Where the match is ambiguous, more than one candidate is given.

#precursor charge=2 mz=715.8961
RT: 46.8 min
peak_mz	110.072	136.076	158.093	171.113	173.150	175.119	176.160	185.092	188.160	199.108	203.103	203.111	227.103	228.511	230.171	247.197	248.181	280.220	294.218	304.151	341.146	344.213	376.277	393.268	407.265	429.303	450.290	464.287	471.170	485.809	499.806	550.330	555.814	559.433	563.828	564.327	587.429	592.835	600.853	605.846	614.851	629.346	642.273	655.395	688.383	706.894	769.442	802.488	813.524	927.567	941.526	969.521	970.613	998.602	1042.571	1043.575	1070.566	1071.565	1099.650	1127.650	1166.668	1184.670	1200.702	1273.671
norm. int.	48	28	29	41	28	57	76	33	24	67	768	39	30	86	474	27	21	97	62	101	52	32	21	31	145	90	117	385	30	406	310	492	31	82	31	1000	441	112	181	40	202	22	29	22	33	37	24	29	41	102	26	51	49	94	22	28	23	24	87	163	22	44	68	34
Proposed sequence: [TMT6plex]-K[TMT6plex]PENAETPS
Posterior probability: 0.99
Also possible: none close
PTMs: a TMT 6/10/11-plex tag on the N-terminus and a TMT 6/10/11-plex tag on K1
Formula: C56[13C]8H105N13[15N]2O21
Error: -2.9 ppm
Explained intensity: 63%
Backbone bonds with an ion: 6 of 8
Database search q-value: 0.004
From protein: Sterol 24-C-methyltransferase ERG6 (ERG6, P25087)
Organism: Saccharomyces cerevisiae
Observed mass: 1429.778 Da
Residues the ladder does not order: P2-E3, P8-S9
Ion assignments:
mz,ion
203.103,y2
304.151,y3
587.429,b1
813.524,b3
927.567,b4
464.287,b4++
998.602,b5
499.806,b5++
1127.650,b6
564.327,b6++
614.851,b7++
185.092,y2-H2O
555.814,b6-NH3++
605.846,b7-H2O++
559.433,a1
970.613,a5
1099.650,a6
706.894,p-H2O++
171.113,internal TP-CO
199.108,internal TP
227.103,internal PE
341.146,internal PEN
642.273,internal PENAET
230.171,tag ion

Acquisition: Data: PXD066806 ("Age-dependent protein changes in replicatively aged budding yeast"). Taxonomy: Saccharomyces cerevisiae. The study asks which nuclear proteins change in abundance in the earliest stages of replicative aging in budding yeast. Nuclei from young daughter cells (about 0-2 generations) and moderately aged mother cells (about 6-7 generations) from mini-chemostat aging devices were compared by TMT proteomics, with 5 biological replicates per group multiplexed together. Conditions of this sample: strain: BY4743 (diploid); material: isolated nuclei. Enzyme used for proteolysis: trypsin. Spectrometer: Q Exactive.